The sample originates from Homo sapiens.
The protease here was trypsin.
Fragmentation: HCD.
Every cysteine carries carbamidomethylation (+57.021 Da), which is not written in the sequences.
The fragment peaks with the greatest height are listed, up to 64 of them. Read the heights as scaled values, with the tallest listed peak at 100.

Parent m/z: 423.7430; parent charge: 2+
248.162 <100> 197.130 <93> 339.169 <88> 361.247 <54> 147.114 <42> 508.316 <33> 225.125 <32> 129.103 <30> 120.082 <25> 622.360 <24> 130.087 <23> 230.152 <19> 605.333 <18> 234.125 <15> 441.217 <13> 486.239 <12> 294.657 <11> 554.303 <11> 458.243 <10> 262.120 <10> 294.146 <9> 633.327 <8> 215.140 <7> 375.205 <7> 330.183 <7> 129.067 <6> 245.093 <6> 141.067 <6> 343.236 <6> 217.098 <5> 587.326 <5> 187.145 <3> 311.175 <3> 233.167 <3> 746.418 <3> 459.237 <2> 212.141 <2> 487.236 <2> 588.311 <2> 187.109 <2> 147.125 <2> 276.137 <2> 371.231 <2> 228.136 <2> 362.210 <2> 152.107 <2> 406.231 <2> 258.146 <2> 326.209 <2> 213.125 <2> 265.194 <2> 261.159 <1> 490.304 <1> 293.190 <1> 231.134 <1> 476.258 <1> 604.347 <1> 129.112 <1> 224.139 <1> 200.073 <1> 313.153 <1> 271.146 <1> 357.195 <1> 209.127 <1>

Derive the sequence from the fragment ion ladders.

The neutral mass calculated from the precursor m/z 423.7430 and charge 2+ is 845.471 Da.

Reading from the C-terminal end, the y series starts at water plus a proton (19.018):
y1 147.114: +128.096 = K
y2 248.162: +101.048 = T
y3 361.247: +113.085 = L/I
y4 508.316: +147.069 = F
y5 622.360: +114.044 = N
MH+ minus the last y ion: 224.12 = residues not identified by this step

For the b series, read from the N-terminus and start from a proton (1.007):
b? 225.125: +224.118 = residues not identified by this step
b? 339.169: +114.044 = N
b? 486.239: +147.070 = F
Step from the last b ion to MH+ less water: 342.23 = residues not identified by this step

That gives (224.118 Da)NFLTK; these steps do not settle the rest. L is written for L/I.

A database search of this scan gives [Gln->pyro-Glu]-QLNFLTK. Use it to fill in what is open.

The gap of 224.118 is [Gln->pyro-Glu]-QL, calculated 224.116.
The peptide's calculated mass is 845.465 Da.

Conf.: secure
Fragment ions:
120.082 → Imm-F
129.103 → y_1-H2O
130.087 → y_1-NH3
147.114 → y_1
187.145 → int. LT-CO
197.130 → a_2
215.140 → int. LT
225.125 → b_2
228.136 → int. LN
230.152 → y_2-H2O
231.134 → y_2-NH3
233.167 → int. FL-CO
234.125 → int. NF-CO
248.162 → y_2
261.159 → int. FL
262.120 → int. NF
311.175 → a_3
339.169 → b_3
343.236 → y_3-H2O
361.247 → y_3
362.210 → int. FLT
375.205 → int. LNF
458.243 → a_4
486.239 → b_4
490.304 → y_4-H2O
508.316 → y_4
604.347 → y_5-H2O
605.333 → y_5-NH3
622.360 → y_5